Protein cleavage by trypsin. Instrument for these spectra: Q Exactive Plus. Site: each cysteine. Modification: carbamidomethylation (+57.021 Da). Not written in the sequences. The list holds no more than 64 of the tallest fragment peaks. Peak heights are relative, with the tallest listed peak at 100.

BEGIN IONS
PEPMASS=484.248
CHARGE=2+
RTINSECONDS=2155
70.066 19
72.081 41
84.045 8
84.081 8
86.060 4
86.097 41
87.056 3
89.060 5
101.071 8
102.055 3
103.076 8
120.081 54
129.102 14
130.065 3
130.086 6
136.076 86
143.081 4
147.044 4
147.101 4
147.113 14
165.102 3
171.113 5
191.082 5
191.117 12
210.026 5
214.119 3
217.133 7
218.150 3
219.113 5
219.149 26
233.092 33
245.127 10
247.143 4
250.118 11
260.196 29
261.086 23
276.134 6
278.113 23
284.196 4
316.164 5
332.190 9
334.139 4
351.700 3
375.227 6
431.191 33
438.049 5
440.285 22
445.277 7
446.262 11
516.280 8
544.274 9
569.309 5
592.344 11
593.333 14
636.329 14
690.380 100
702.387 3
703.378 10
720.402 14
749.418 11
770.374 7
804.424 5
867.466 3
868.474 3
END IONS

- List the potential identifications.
  YNPFADLK, 0.99

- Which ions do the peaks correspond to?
  70.066 (immonium P), 84.081 (immonium K-NH3), 86.097 (immonium L/I), 87.056 (immonium N), 120.081 (immonium F), 129.102 (y1-H2O), 130.086 (y1-NH3), 136.076 (immonium Y), 147.113 (y1), 191.117 (int(FA-CO)), 217.133 (int(PF-CO)), 219.113 (int(FA)), 245.127 (int(PF)), 250.118 (a2), 260.196 (y2), 261.086 (b2-NH3), 278.113 (b2), 316.164 (int(PFA)), 334.139 (int(FAD)), 375.227 (y3), 431.191 (int(PFAD)), 446.262 (y4), 544.274 (int(PFADL)), 593.333 (y5), 690.380 (y6), 804.424 (y7)